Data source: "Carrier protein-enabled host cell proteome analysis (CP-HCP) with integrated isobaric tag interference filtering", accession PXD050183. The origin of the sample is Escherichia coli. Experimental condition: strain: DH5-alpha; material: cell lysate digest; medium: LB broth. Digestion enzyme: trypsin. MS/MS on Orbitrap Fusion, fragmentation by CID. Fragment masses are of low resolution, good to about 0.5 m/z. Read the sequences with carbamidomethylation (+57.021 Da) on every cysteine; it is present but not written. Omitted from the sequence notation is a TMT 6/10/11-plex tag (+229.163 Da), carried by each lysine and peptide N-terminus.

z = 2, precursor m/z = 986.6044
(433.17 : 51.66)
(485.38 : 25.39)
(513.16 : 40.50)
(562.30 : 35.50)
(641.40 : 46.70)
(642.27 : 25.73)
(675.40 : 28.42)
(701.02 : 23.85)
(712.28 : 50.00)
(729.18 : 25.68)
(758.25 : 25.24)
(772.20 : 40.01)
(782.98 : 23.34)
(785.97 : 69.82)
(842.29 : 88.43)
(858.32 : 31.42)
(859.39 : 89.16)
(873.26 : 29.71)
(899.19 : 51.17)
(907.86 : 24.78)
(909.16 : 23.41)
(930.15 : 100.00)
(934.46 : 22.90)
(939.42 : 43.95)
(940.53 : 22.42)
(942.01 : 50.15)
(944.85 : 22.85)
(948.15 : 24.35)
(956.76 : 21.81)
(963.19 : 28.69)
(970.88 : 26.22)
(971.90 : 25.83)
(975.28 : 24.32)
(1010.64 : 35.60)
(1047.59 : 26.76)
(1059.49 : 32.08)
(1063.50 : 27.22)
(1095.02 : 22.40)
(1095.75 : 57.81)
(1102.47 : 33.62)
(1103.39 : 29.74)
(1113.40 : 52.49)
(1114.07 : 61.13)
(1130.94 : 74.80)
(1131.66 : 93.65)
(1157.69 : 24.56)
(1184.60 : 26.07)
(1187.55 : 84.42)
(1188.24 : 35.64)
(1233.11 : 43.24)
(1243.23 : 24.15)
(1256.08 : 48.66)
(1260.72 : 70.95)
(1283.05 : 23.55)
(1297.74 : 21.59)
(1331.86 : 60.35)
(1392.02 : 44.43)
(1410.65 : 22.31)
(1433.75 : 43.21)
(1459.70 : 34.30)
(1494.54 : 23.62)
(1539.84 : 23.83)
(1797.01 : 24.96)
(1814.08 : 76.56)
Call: LGIQAFEPVLIEGK
Match confidence: 99%
Elemental formula: C87[13C]8H156N18[15N]2O24
Monoisotopic mass: 1971.1810 Da
Precursor error: +6.7 ppm
Matched intensity: 31%
Backbone bonds with an ion: 8 of 13
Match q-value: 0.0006
Organism: Escherichia coli
Measured neutral mass: 1971.194 Da
Order not fixed by the main ion series: L1-I3, E7-V9, G13-K14
Ions assigned:
y2 433.17
a3 485.38
b3 513.16
y3 562.30
b4 641.40
b4 isotope 642.27
y4 675.40
b5 712.28
b6-NH3 842.29
b6 859.39
y8 1113.40
b9 1184.60
y9 1260.72
b10 1297.74
y10 1331.86
b11 1410.65
y11 1459.70
b12 1539.84